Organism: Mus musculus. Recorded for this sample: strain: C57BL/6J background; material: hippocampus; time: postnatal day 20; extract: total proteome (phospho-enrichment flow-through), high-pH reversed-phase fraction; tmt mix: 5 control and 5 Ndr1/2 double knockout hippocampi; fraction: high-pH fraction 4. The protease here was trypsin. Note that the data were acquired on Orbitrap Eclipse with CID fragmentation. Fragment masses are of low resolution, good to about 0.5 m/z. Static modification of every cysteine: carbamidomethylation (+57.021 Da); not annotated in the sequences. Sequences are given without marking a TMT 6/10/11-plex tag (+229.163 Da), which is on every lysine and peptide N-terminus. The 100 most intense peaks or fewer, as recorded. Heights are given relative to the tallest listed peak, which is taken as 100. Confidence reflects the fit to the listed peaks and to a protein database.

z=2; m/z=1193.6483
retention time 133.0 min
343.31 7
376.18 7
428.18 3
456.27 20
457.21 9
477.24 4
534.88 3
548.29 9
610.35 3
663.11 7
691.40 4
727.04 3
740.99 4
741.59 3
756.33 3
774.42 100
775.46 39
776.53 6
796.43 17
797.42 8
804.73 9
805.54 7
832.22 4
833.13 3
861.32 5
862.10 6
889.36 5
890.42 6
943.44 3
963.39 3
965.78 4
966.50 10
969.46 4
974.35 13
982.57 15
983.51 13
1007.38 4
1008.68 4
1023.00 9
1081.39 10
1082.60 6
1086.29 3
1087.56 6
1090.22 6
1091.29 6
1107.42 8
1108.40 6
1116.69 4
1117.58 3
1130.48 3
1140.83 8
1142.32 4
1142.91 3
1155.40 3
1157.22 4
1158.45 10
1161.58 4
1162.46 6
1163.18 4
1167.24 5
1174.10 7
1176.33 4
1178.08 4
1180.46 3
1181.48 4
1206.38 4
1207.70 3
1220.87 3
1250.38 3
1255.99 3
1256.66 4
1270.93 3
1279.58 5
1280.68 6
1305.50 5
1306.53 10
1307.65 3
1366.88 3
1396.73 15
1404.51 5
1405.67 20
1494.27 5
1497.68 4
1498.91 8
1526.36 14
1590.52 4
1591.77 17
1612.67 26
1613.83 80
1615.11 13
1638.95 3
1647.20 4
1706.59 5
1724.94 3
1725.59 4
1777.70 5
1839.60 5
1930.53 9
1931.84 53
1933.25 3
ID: IIPGADADVVVW[Dioxidation]DPEATK, 90%
Mods: dioxidation on W12; Mass error: -0.5 ppm; Bonds covered: 13 of 17; Protein: Dihydropyrimidinase-related protein 5 (Dpysl5, Q9EQF6); Residues: 394-411; Organism: Mus musculus
Fragment annotation: 343.31 = b1 | 376.18 = y1 | 428.18 = a2 | 456.27 = b2 | 477.24 = y2 | 548.29 = y3 | 610.35 = b4 | 756.33 = y5-18 | 774.42 = y5 | 775.46 = y5 iso1 | 796.43 = b6 | 797.42 = b6 iso1 | 889.36 = y6 | 982.57 = b8 | 1023.00 = y17^2 | 1081.39 = b9 | 1107.42 = y7 | 1108.40 = y7 iso1 | 1206.38 = y8 | 1279.58 = b11 | 1305.50 = y9 | 1497.68 = b12 | 1612.67 = b13